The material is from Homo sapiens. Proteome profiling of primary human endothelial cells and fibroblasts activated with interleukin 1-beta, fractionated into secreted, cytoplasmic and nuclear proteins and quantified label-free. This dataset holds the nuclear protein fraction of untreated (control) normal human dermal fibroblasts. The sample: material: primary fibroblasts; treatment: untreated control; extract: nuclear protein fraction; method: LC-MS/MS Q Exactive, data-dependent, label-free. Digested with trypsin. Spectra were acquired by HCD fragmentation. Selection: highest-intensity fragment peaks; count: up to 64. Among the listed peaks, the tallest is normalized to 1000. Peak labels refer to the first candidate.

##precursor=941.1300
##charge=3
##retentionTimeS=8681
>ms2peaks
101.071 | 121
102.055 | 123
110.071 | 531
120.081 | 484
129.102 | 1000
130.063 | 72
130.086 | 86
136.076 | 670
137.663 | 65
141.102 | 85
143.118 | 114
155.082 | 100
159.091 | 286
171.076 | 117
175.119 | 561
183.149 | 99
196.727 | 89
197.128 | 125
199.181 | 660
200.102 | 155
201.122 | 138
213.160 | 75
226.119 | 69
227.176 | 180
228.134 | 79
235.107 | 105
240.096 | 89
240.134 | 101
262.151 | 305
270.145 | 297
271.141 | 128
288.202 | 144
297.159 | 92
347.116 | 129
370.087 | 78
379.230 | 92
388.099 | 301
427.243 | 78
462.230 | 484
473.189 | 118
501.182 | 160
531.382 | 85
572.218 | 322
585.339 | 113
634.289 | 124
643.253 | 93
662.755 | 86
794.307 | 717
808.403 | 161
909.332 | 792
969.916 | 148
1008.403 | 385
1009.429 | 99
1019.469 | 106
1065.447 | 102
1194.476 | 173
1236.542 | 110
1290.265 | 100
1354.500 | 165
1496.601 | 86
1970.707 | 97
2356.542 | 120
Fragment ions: 175.119 = y1, 262.151 = y2, 462.230 = y4, 634.289 = y6, 794.307 = y7, 909.332 = y8, 1008.403 = y9, 1194.476 = y10, 1354.500 = y11, 969.916 = y17++, 1019.469 = y18++, 227.176 = b2, 199.181 = a2, 271.141 = internal AQA, 101.071 = immonium Q, 102.055 = immonium E, 159.091 = immonium W
Top candidate: LLSTVAQAVKGQGTIC[+57.0215]WVDC[+57.0215]GDAESR
P(correct): 0.90
Alternative assignments: none
Modifications: carbamidomethylation on C16 and carbamidomethylation on C20 | Monoisotopic mass: 2820.3535 Da | Precursor error: +5.2 ppm | Explained intensity: 42% | Observed mass: 2820.368 Da | Stretches of unproven order: S3-A8, K10-I15, G21-D22, A23-E24